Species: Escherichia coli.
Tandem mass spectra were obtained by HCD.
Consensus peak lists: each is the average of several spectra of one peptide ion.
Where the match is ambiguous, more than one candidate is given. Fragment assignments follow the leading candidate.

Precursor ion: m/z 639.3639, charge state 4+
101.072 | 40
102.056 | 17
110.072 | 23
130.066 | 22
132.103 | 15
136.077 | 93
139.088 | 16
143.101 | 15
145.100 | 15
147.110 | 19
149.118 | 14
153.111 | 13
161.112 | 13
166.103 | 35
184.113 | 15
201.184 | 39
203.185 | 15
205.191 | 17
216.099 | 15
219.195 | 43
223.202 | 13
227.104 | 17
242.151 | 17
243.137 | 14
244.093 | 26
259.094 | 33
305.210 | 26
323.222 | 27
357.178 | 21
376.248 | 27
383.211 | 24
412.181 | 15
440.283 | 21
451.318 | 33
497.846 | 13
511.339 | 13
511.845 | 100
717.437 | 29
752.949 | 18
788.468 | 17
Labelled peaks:
132.103: y1
376.248: b1
511.845: b4++
717.437: b8++
752.949: b9++
788.468: b10++
242.151: y2-H2O
243.137: y2-NH3
357.178: int. LDQ
412.181: int. PEGQ
101.072: immonium Q
102.056: immonium E
136.077: immonium Y
305.210: intact tag
Putative IDs: {"[iTRAQ8plex]-ATLK[iTRAQ8plex]PEGQAALDQLYSQL": "90%"}
Mods: an iTRAQ 8-plex tag on the N-terminus and an iTRAQ 8-plex tag on K4 | Calculated monoisotopic mass: 2553.4264 Da | Explained intensity: 45% | Backbone bonds with an ion: 6 of 17 | Order not shown by the fragments: T2-K4, P5-Q8, L11-Q17